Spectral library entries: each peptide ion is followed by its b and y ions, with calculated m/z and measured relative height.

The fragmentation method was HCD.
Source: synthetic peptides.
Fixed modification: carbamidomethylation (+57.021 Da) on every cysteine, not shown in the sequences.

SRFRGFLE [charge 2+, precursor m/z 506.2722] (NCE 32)
```
148.060; 100 (y1)
432.746; 79 (b7 2+)
768.404; 74 (y6)
261.145; 61 (y2)
274.159; 39 (b4 2+)
621.336; 37 (y5)
376.204; 29 (b6 2+)
244.140; 16 (b2)
302.669; 16 (b5 2+)
391.209; 13 (b3)
462.756; 11 (y7 2+)
751.400; 8 (b6)
547.310; 5 (b4)
```

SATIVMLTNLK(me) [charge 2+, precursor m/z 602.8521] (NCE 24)
```
832.496; 100 (y7)
733.428; 90 (y6)
489.303; 23 (y4)
945.580; 20 (y8)
260.124; 19 (b3)
373.208; 16 (b4)
523.818; 13 (y9 2+)
472.277; 12 (b5)
1046.628; 7 (y9)
159.076; 6 (b2)
388.255; 5 (y3)
```

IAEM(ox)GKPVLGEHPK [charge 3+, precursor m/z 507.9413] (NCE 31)
```
704.866; 100 (y13 2+)
876.494; 54 (y8)
669.348; 45 (y12 2+)
604.826; 26 (y11 2+)
567.289; 25 (y5)
680.373; 24 (y6)
244.166; 23 (y2)
185.128; 21 (b2)
438.751; 9 (y8 2+)
531.309; 8 (y10 2+)
779.441; 5 (y7)
381.224; 4 (y3)
842.444; 4 (b8)
1061.610; 4 (y10)
147.113; 3 (y1)
314.171; 3 (b3)
421.726; 3 (b8 2+)
461.206; 3 (b4)
510.267; 3 (y4)
646.323; 3 (b6)
340.690; 2 (y6 2+)
```

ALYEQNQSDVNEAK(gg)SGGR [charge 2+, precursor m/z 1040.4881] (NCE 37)
```
1233.582; 100 (y11)
932.454; 86 (y8)
1031.523; 80 (y9)
376.194; 71 (y4)
689.369; 69 (y6)
1146.550; 57 (y10)
1475.683; 50 (y13)
818.411; 40 (y7)
618.332; 33 (y5)
1361.640; 33 (y12)
185.128; 31 (b2)
348.192; 22 (b3)
1603.742; 17 (y14)
175.119; 16 (y1)
289.162; 13 (y3)
232.140; 9 (y2)
```

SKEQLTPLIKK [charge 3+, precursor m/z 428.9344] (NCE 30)
```
598.429; 100 (y5)
535.334; 56 (y9 2+)
299.718; 48 (y5 2+)
216.134; 39 (b2)
586.320; 28 (b5)
470.813; 26 (y8 2+)
275.208; 24 (y2)
344.187; 24 (b6 2+)
473.235; 24 (b4)
345.177; 19 (b3)
388.292; 19 (y3)
501.376; 15 (y4)
147.113; 7 (y1)
699.476; 7 (y6)
237.121; 6 (b4 2+)
687.367; 6 (b6)
173.092; 4 (b3 2+)
293.663; 4 (b5 2+)
350.242; 4 (y6 2+)
812.560; 2 (y7)
```

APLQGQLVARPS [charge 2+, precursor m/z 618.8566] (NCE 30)
```
827.473; 100 (y8)
583.338; 86 (y11 2+)
169.097; 54 (b2)
955.532; 53 (y9)
430.241; 41 (y4)
529.309; 37 (y5)
642.393; 33 (y6)
1068.616; 32 (y10)
410.240; 31 (b4)
282.181; 27 (b3)
517.809; 27 (b10 2+)
203.103; 22 (y2)
359.204; 18 (y3)
770.452; 17 (y7)
478.270; 9 (y9 2+)
595.320; 8 (b6)
534.812; 7 (y10 2+)
708.404; 7 (b7)
1034.611; 7 (b10)
467.261; 6 (b5)
807.472; 6 (b8)
566.335; 2 (b11 2+)
878.509; 2 (b9)
1165.669; 1 (y11)
```

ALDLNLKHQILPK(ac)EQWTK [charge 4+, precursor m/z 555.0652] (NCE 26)
```
958.499; 100 (y7)
678.377; 98 (y16 3+)
479.753; 65 (y7 2+)
630.377; 46 (b11 2+)
691.341; 44 (y5)
573.835; 36 (b10 2+)
185.128; 33 (b2)
517.293; 25 (b9 2+)
763.956; 22 (b13 2+)
562.298; 19 (y4)
434.240; 18 (y3)
147.113; 16 (y1)
300.155; 16 (b3)
536.295; 16 (y8 2+)
716.072; 16 (y17 3+)
861.446; 14 (y6)
828.478; 8 (b14 2+)
420.587; 7 (b11 3+)
248.160; 6 (y2)
640.366; 6 (b6)
892.507; 6 (b15 2+)
1071.583; 6 (y8)
1259.747; 6 (b11)
509.640; 5 (b13 3+)
```